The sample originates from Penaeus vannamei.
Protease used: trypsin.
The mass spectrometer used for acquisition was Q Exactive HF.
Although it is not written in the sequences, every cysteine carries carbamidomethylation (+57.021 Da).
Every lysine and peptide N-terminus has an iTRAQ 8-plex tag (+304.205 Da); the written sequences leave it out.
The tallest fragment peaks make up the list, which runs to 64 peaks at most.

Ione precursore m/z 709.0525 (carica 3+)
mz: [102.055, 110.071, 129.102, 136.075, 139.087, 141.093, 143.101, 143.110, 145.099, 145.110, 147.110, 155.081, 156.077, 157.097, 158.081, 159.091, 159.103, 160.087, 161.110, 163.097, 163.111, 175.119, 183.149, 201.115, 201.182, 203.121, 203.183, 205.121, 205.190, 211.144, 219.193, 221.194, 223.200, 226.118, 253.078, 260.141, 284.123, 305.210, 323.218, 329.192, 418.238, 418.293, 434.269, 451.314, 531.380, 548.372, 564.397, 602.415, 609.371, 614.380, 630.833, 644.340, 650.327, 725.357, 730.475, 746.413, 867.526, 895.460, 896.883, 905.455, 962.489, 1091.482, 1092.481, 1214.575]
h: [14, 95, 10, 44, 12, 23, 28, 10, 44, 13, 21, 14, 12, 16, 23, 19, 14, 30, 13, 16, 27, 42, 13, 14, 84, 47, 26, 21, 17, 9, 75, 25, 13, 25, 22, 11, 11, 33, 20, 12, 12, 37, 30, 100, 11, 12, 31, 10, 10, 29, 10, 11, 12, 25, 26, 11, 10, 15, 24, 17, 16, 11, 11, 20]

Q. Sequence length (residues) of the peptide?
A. It contains 13 residues.

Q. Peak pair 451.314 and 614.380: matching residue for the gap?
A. The two peaks differ by 163.066; this matches tyrosine (Y), residue mass 163.063.

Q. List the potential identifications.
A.
#1 LLAGAHFMDNHYK - near certain

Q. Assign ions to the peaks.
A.
| m/z | ion |
|---|---|
| 451.314 | y1 +K |
| 614.380 | y2 +Y |
| 418.293 | b1 +L |
| 531.380 | b2 +L |
| 602.415 | b3 +A |
| 730.475 | b5 +GA |
| 867.526 | b6 +H |
| 434.269 | b6^2 |
| 630.833 | b9^2 +FMD |
| 962.489 | y5-H2O |
| 725.357 | y9-NH3^2 |
| 110.071 | Imm-H |
| 136.075 | Imm-Y |
| 305.210 | whole tag |

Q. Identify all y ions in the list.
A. y1 and y2.

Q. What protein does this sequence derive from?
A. Glucose-6-phosphate isomerase (C7M84_016420, A0A423SN06), residues 322 to 334.

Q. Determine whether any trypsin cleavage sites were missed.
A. The peptide contains none.

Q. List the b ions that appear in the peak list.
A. b1, b2, b3, b5, b6 and b9.